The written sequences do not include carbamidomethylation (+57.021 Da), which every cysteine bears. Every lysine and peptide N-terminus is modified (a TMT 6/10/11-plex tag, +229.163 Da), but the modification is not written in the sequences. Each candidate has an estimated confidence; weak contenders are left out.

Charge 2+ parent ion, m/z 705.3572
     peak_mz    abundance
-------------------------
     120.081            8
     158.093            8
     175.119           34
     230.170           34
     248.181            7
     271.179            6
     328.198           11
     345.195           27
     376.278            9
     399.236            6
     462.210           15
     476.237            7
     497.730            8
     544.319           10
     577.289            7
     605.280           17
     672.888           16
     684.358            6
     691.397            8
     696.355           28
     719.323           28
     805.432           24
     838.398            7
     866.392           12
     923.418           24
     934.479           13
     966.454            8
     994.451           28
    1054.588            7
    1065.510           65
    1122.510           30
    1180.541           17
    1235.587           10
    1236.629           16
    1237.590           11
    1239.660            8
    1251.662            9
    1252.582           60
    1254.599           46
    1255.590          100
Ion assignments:
- 175.12: y1
- 544.32: y6
- 691.40: y7
- 805.43: y8
- 934.48: y9
- 1065.51: y10
- 345.20: b1
- 476.24: b2
- 605.28: b3
- 719.32: b4
- 866.39: b5
- 923.42: b6
- 994.45: b7
- 1122.51: b9
- 1235.59: b10
- 158.09: y1-NH3
- 271.18: y2-NH3
- 328.20: y3-NH3
- 399.24: y4-NH3
- 577.29: a3
- 838.40: a5
- 966.45: a7
- 696.36: precursor-H2O^2
- 120.08: F immonium
- 230.17: tag ion
Assignment: DMENFGAAGLR, confident, 99%
Modifications: only the fixed ones | Explained intensity: 58% | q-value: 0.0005 | Source protein: Phospholipid-transporting ATPase (CHLRE_12g536000v5, A0A2K3D560) | Protein positions: 617-627 | Taxon: Chlamydomonas reinhardtii | Observed mass: 1408.700 Da

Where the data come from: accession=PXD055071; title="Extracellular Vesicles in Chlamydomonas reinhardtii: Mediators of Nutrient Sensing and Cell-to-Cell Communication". Material from Chlamydomonas reinhardtii was analysed. Experimental condition: material: extracellular vesicles from culture medium. The proteins were cleaved with trypsin. Run on Orbitrap Fusion, fragmented with HCD.